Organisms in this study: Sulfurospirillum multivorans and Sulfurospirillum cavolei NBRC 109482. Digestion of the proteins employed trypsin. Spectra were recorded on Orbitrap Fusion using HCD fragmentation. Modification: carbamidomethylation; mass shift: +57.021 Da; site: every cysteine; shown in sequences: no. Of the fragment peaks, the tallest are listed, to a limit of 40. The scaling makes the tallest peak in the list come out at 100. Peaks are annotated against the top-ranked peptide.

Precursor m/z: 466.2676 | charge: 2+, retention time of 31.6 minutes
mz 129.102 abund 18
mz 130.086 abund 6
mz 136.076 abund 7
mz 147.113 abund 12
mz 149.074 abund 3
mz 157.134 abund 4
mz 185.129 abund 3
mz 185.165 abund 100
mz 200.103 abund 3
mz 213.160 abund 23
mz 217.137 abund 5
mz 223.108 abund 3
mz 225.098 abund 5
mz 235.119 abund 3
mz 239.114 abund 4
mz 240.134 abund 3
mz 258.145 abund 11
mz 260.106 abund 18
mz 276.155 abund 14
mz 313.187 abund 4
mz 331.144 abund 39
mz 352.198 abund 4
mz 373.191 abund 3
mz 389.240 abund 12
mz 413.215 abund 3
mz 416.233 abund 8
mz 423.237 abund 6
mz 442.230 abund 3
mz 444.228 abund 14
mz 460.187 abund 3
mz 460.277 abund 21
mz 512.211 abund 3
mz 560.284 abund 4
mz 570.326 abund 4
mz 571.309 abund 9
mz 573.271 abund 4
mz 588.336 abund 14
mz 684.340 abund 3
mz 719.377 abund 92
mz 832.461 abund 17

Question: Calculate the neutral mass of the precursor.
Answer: The calculation (m/z − 1.00728) × 2 returns 930.521 Da.

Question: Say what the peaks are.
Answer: 147.11 y(1); 276.16 y(2); 389.24 y(3); 460.28 y(4); 588.34 y(5); 719.38 y(6); 832.46 y(7); 213.16 b(2); 129.10 y(1)-H2O; 130.09 y(1)-NH3; 258.15 y(2)-H2O; 570.33 y(5)-H2O; 571.31 y(5)-NH3; 185.17 a(2); 157.13 AI-CO internal; 185.13 AI internal; 200.10 QA internal; 260.11 MQ internal; 313.19 QAI internal; 331.14 MQA internal; 373.19 IMQ internal; 442.23 QAIE internal; 444.23 IMQA internal

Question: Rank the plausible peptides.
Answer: VIMQAIEK
Estimated probability: 0.99

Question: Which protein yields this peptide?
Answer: Enolase (eno, A0AA86ARF9, Sulfurospirillum multivorans), residues 220 to 227.

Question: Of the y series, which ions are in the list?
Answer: y1, y2, y3, y4, y5, y6 and y7.